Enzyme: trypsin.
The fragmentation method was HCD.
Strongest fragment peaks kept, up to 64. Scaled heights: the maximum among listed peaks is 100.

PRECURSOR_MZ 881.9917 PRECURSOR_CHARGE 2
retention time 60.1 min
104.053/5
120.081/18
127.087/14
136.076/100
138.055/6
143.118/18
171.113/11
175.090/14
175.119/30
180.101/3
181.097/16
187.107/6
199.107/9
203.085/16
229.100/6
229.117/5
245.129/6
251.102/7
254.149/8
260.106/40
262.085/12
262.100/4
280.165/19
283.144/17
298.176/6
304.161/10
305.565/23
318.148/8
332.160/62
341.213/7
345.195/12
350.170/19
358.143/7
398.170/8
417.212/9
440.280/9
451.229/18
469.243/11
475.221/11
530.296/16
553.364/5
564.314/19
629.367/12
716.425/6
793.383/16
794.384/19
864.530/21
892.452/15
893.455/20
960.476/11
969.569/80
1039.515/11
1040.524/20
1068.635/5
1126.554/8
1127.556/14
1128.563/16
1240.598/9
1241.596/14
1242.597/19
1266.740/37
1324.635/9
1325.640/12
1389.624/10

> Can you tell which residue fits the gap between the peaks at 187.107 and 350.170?
A residue mass of 163.063, that of tyrosine (Y), matches the observed gap of 163.063.

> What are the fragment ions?
341.21: y(3) +STK[+6.0201] | 440.28: y(4) +V | 553.36: y(5) +I | 716.43: y(6) +Y | 969.57: y(9) +PGV | 1068.64: y(10) +V | 1266.74: y(12) +PT | 187.11: b(2) +VS | 350.17: b(3) +Y | 332.16: b(3)-H2O | 254.15: internal-VPG | 280.17: internal-PTV-H2O | 298.18: internal-PTV | 398.17: internal-SYF | 417.21: internal-PGVY | 530.30: internal-PGVYI | 629.37: internal-PGVYIV | 120.08: imm F | 136.08: imm Y

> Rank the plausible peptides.
VSYFPTVPGVYIVSTK[+6.0201] (prob. 0.99)

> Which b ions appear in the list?
b2 and b3.

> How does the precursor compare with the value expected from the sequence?
Since the calculated m/z is 881.9897, the error works out to +2.3 ppm.

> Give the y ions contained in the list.
y3, y4, y5, y6, y9, y10 and y12.

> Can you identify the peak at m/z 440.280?
m/z 440.280 is due to y(4), that is, the last 4 residues (VSTK), charge 1+.